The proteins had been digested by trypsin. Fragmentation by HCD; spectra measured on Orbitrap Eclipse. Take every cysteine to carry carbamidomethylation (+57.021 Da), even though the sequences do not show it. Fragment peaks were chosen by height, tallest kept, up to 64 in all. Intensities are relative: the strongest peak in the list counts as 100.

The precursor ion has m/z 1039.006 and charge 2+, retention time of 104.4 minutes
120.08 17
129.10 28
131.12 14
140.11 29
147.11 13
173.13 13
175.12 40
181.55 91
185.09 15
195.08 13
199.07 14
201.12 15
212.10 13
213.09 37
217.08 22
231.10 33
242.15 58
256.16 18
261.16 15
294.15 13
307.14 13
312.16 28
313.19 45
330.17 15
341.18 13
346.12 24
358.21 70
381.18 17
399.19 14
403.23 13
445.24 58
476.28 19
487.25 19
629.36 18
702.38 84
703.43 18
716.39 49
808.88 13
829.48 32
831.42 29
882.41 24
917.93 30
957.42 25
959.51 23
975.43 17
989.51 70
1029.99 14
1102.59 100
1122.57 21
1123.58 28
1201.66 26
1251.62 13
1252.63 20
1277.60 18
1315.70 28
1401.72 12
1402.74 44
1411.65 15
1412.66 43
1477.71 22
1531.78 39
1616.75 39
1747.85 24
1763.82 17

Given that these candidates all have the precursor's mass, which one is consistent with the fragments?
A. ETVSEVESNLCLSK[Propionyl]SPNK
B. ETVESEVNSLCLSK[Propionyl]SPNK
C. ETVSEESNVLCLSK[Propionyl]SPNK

C, i.e. ETVSEESNVLCLSK[Propionyl]SPNK. Looking at matched b and y ions, we get 14 for A, 15 for B and 17 for C.

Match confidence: very likely
Peaks accounted for: 1102.59 [y9+]; 989.51 [y8+]; 358.21 [y3+]; 445.24 [y4+]; 716.39 [y6+]; 1402.74 [y12+]; 1531.78 [y13+]; 213.09 [b2-H2O+]; 231.10 [b2+]; 829.48 [y7+]; 1315.70 [y11+]; 312.16 [b3-H2O+]; 129.10 [y1-H2O+]; 1201.66 [y10+]; 957.42 [b9-H2O+]; 346.12 [internal SEE]; 1747.85 [y15+]; 217.08 [internal SE]; 629.36 [y5+]; 975.43 [b9+]; 330.17 [b3+]; 185.09 [internal SP]; 261.16 [y2+]; 201.12 [internal TV]; 199.07 [internal SE-H2O]; 399.19 [b4-H2O+]; 173.13 [internal TV-CO]; 212.10 [internal PN]; 341.18 [y3-NH3+]; 147.11 [y1+]